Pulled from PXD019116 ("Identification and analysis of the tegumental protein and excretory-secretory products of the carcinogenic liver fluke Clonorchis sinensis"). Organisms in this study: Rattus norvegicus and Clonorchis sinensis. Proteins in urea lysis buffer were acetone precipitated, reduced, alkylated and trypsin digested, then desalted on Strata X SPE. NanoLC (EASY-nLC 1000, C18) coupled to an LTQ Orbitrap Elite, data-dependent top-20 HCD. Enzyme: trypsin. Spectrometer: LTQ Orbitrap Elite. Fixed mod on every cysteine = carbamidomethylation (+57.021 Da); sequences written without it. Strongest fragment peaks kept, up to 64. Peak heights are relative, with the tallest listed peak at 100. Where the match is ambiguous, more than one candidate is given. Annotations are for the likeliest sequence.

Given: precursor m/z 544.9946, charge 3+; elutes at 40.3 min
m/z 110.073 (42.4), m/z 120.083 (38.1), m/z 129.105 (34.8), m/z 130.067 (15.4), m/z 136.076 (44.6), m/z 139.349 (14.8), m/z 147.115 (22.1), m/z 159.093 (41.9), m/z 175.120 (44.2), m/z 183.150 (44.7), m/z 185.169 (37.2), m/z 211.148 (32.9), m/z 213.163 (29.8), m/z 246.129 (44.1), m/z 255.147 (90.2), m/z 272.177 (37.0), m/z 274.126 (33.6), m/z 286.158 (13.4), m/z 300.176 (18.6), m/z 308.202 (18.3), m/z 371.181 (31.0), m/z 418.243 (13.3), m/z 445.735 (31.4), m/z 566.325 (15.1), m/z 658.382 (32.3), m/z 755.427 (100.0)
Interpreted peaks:
mz,ion
175.12,y1
185.17,a2
213.16,b2
255.15,y2-17
272.18,y2
308.20,internal-PPL
371.18,internal-PIC
658.38,y5
755.43,y6
Match: VLAPPLSSLPICIPR - 0.90
Mods: only the fixed ones; Elemental formula: C75H129N19O19S; Monoisotopic mass: 1631.9433 Da; Matched intensity: 46%; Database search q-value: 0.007; Observed mass: 1631.962 Da; Residues the ladder does not order: V1-L2, A3-L9, I11-I13